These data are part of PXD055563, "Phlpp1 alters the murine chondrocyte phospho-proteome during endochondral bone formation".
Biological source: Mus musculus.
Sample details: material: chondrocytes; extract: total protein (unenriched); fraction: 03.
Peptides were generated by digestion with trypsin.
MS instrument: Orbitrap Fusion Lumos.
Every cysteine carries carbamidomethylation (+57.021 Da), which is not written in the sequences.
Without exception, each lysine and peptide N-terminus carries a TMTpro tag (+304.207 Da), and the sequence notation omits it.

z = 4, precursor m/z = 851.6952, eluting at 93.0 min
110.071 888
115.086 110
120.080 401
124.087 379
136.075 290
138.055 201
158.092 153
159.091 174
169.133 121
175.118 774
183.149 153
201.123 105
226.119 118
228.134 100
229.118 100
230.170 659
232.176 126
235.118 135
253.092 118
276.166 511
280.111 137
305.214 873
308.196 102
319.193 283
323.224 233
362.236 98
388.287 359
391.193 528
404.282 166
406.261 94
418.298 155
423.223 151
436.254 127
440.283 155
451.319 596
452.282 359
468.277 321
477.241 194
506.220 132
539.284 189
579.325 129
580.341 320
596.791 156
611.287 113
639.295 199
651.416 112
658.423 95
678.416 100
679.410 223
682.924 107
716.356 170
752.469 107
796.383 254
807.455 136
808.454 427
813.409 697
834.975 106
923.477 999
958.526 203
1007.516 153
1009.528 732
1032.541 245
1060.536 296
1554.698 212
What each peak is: b5 at 923.477 | immonium H at 110.071 | intact tag at 305.214 | y1 at 175.118 | y9 at 1009.528 | y7 at 813.409 | y3 at 391.193 | b4 at 808.454 | immonium F at 120.080 | b1 at 452.282 | b2 at 580.341 | b6 at 1060.536 | y7-NH3 at 796.383 | a6 at 1032.541 | b3 at 679.410 | int. PPLDTD at 639.295 | y6 at 716.356 | y1-NH3 at 158.092 | int. PPLD at 423.223 | y4 at 506.220 | int. PQ at 226.119 | int. DH at 253.092 | a3 at 651.416 | int. VE-CO at 201.123 | int. PPL at 308.196 | int. VE at 229.118 | int. QV at 228.134 | int. PQK at 658.423
Sequences that fit:
#1 FQVEDHCFADLAPQKPVPPLDTDR (0.99)
Chemical formula: C140[13C]14H237N35[15N]4O45S; Taxon: Mus musculus